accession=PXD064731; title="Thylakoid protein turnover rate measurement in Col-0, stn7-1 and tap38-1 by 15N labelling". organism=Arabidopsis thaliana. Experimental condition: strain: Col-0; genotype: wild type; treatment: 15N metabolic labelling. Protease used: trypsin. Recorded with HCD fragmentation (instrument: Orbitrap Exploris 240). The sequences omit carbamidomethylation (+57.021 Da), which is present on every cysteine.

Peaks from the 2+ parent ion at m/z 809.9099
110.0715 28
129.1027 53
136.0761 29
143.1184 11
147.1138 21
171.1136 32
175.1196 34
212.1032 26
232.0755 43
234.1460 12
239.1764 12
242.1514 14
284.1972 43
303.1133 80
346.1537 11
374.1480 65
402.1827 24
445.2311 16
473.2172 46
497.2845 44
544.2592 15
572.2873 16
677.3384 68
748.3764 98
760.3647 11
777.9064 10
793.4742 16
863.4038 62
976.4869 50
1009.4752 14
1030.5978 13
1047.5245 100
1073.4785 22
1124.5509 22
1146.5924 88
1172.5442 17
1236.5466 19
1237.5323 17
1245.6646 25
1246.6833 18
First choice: ACAAVVALDAPGANYR
Confidence in the match: confident
Formula: C69H111N21O22S
Precursor mass error: +7.4 ppm
Explained intensity: 70%
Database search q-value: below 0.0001
Precursor neutral mass: 1617.805 Da
Residues whose order the peaks leave open: A1-C2, P11-Y15
Annotation: imm. Y = 136.08 | internal-AV-CO = 143.12 | internal-AV = 171.11 | y1 = 175.12 | b2 = 232.08 | internal-AAV = 242.15 | internal-VAL = 284.20 | b3 = 303.11 | a4 = 346.15 | b4 = 374.15 | internal-CAAV = 402.18 | b5 = 473.22 | b6 = 572.29 | y6 = 677.34 | y7 = 748.38 | y8 = 863.40 | y9 = 976.49 | y10 = 1047.52 | y11 = 1146.59 | y12 = 1245.66